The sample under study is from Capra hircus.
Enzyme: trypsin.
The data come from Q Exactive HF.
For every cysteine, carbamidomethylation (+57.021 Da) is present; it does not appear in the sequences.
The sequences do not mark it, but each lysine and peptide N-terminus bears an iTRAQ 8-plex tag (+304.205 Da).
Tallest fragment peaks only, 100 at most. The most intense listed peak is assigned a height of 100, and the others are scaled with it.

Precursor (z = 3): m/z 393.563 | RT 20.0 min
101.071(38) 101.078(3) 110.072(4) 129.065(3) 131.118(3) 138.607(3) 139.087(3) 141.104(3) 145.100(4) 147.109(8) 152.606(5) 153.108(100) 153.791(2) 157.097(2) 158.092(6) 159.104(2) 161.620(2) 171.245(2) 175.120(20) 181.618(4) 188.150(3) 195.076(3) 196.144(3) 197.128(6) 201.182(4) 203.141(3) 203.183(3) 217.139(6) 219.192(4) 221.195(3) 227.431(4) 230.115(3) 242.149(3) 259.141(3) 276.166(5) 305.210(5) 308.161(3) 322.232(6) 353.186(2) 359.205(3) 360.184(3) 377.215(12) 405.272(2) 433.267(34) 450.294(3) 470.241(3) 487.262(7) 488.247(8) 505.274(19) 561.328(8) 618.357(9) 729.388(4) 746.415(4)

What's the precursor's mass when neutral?
Using (m/z − 1.00728) × 3, the mass is 1177.667 Da.

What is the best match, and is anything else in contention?
QQLQTTR (0.99)

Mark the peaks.
101.071 (imm. Q), 433.267 (b1), 175.120 (y1), 505.274 (y4), 377.215 (y3), 618.357 (y5), 561.328 (b2), 488.247 (y4-NH3), 487.262 (y4-H2O), 158.092 (y1-NH3), 276.166 (y2), 746.415 (y6), 729.388 (y6-NH3), 259.141 (y2-NH3), 359.205 (y3-H2O), 360.184 (y3-NH3), 405.272 (a1)

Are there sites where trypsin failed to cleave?
No, none.

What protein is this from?
Pre-mRNA-processing factor 19 (PRPF19, A0A452F4Z5), residues 94 to 100.

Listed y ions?
y1, y2, y3, y4, y5 and y6.